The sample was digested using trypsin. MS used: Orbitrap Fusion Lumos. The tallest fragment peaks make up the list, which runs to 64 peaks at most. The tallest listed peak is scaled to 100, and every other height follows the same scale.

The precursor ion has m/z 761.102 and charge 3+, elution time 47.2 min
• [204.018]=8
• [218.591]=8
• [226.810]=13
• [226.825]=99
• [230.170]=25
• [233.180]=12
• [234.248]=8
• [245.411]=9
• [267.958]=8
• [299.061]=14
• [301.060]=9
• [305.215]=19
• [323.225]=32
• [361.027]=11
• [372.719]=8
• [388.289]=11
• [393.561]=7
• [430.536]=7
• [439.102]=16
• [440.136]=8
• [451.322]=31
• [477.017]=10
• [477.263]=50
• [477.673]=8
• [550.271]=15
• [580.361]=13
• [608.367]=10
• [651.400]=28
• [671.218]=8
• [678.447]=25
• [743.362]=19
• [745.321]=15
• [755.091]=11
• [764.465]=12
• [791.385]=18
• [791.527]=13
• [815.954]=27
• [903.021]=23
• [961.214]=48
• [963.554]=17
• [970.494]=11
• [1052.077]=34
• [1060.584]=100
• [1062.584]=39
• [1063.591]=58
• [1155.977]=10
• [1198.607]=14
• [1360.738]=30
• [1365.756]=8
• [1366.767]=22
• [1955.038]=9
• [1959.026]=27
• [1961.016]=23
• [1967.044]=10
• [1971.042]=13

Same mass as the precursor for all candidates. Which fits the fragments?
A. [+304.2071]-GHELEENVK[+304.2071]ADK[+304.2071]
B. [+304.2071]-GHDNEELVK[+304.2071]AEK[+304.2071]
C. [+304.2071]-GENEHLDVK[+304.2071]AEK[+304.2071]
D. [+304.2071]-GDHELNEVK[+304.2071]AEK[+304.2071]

[+304.2071]-GDHELNEVK[+304.2071]AEK[+304.2071], candidate D.

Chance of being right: 0.99
Annotation: y1 451.322 | y2 580.361 | y3 651.400 | y10^2+ 903.021 | b2 477.263 | b4 743.362 | b6 970.494 | b7^2+ 550.271 | b8 1198.607 | b9^2+ 815.954 | precursor-H2O^3+ 755.091 | intact tag 305.215